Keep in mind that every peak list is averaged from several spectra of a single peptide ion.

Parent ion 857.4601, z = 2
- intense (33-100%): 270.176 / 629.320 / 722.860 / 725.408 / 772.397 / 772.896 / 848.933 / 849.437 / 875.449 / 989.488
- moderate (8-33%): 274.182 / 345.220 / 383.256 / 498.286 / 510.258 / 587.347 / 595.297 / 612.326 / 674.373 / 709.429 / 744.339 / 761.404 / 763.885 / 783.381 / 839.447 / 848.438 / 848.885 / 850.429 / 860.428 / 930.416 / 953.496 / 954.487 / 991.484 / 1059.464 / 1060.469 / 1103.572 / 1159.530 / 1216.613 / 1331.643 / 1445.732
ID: AVVIDNLNNSSELAVR (99%)
Molecular formula: C72H124N22O26 | Theoretical neutral mass: 1712.9057 Da | Matched intensity: 75% | Bond coverage: 12 of 15 | Order not shown by the fragments: A1-V2, E12-L13, V15-R16
What each peak is:
270.18 b3
274.18 y2
345.22 y3
383.26 b4
498.29 b5
587.35 y5
595.30 b6-NH3
612.33 b6
674.37 y6
722.86 y13²⁺
725.41 b7
761.40 y7
763.89 y14-NH3²⁺
772.40 y14²⁺
772.90 y14²⁺ iso1
839.45 b8
848.44 precursor-H2O²⁺
848.93 precursor-NH3²⁺
849.44 precursor-NH3²⁺ iso1
875.45 y8
953.50 b9
954.49 b9 iso1
989.49 y9
1216.61 y11
1331.64 y12

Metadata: Sample source (organism): Zea mays. MS2 fragmentation method: CID.